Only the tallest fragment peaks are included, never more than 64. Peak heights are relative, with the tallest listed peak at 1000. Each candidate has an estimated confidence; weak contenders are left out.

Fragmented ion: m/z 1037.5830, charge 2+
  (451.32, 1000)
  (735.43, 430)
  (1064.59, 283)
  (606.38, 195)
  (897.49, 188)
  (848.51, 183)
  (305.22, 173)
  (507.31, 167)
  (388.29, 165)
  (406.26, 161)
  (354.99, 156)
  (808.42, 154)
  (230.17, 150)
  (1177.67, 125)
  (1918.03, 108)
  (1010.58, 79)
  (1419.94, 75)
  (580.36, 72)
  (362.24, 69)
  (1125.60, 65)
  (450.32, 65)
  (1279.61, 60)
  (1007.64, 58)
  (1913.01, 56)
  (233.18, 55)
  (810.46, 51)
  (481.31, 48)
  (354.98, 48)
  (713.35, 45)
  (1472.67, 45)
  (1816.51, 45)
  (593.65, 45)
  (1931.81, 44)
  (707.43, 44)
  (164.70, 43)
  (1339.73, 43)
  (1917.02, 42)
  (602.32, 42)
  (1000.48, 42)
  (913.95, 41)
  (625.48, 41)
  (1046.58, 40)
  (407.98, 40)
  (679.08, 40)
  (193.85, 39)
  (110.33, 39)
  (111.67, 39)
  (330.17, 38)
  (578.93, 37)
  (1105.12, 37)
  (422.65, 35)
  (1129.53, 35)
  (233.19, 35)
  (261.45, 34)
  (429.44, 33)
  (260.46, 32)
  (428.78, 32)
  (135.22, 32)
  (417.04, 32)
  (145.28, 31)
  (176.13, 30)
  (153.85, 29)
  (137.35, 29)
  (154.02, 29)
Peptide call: [+304.2071]-TTVEITDISTEEK[+304.2071] [very strong]
Molecular formula: C77[13C]14H154N16[15N]4O33 | Theoretical neutral mass: 2073.1338 Da | Bonds covered: 11 of 12 | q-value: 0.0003 | Measured neutral mass: 2073.151 Da | Residues the ladder does not order: T10-E11
Assignments: {"y1": 451.32, "b4": 735.43, "b7": 1064.59, "b3": 606.38, "y5": 897.49, "b5": 848.51, "cleaved tag": 305.22, "b2": 507.31, "b1": 406.26, "b8": 1177.67, "y6": 1010.58, "y2": 580.36, "y7": 1125.60, "y4": 810.46, "a4": 707.43, "y9": 1339.73, "b7-H2O": 1046.58, "internal-TVE": 330.17}

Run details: Sample source (organism): Mus musculus. Experimental condition: run type: fraction series; material: white adipose tissue; fraction: basic pH reverse phase fraction 19. Proteins were subjected to digestion with trypsin. Acquisition details: instrument Q Exactive HF, fragmentation HCD.